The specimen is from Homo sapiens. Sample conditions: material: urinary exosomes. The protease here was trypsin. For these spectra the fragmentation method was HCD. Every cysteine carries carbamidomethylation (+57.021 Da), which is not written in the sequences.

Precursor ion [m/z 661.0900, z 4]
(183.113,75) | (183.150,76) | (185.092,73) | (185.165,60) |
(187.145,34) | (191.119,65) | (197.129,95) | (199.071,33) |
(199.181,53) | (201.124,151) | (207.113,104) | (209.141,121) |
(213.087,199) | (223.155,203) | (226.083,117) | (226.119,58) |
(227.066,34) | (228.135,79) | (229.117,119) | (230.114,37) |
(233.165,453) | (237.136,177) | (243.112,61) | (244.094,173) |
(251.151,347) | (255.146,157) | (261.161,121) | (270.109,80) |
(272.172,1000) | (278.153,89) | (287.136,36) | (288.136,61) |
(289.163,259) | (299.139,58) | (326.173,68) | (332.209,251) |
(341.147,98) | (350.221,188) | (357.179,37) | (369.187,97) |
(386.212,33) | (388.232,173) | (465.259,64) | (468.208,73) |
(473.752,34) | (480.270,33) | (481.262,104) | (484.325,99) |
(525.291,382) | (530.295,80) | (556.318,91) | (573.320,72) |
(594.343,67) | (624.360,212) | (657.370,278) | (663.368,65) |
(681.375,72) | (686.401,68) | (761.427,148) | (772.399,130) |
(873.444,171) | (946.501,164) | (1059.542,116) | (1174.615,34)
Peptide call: HLVMLSFGPDQLQDLGQHVHVGGR picked at isotope +1
Confidence: very low, 30%
Competing matches: HLVMLSFGPDQLQ(+0.98)DLGQHVHVGGR, very low, 30%; HLVMLSFGPDQ(+0.98)LQDLGQHVHVGGR, very low, 25%
From protein: Protein crumbs homolog 2 (CRB2, Q5IJ48)
Location: 727-750
Taxon: Homo sapiens
Fragment ions, taking the likeliest candidate:
223.155: a2
251.151: b2
270.109: internal GPD
289.163: y3
332.209: b3-H2O
341.147: internal PDQ
350.221: b3
357.179: internal DQL
388.232: y4
473.752: y9²⁺
481.262: b4
525.291: y5
530.295: y10²⁺
594.343: b5
624.360: y6
663.368: b6-H2O
681.375: b6
761.427: y7
946.501: y9
1174.615: y11